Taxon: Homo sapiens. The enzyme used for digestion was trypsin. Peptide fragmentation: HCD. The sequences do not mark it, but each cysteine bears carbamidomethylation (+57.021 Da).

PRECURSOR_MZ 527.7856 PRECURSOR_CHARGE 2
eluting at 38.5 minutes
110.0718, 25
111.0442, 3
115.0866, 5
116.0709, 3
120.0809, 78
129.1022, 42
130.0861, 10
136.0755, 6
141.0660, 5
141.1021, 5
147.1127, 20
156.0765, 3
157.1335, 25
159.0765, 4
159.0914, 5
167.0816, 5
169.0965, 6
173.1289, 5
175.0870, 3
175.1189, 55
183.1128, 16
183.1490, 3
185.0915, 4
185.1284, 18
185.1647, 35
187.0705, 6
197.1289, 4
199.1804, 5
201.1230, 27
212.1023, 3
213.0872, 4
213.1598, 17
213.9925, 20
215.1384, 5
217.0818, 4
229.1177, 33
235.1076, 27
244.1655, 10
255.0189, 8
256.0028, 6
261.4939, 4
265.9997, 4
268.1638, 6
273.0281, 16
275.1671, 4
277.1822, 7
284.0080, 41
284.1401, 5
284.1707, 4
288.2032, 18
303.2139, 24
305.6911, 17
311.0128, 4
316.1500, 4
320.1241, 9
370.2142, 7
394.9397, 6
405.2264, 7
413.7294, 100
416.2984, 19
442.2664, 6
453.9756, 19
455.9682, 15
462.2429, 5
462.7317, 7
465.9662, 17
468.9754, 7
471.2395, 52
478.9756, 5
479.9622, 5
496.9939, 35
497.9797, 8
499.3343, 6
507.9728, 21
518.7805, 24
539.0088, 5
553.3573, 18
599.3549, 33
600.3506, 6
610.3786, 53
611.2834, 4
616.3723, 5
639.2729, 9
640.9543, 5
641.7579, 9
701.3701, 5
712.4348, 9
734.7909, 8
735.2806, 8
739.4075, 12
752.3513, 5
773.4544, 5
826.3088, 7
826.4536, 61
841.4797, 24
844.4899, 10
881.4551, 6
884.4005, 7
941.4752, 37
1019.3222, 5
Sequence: (ac)-SVSEGHLKR (confident)
Precursor mass error: -0.1 ppm | Intensity explained: 33% | Cleavages seen: 7 of 8 | Protein match: Glial fibrillary acidic protein (GFAP, P14136) | Species: Homo sapiens | Measured neutral mass: 1053.557 Da
Assigned peaks:
175.12  y1
303.21  y2
416.30  y3
553.36  y4
277.18  y4^2
610.38  y5
305.69  y5^2
370.21  y6^2
826.45  y7
413.73  y7^2
229.12  b2
316.15  b3
639.27  b6
752.35  b7
201.12  a2
518.78  parent-18^2
110.07  imm. H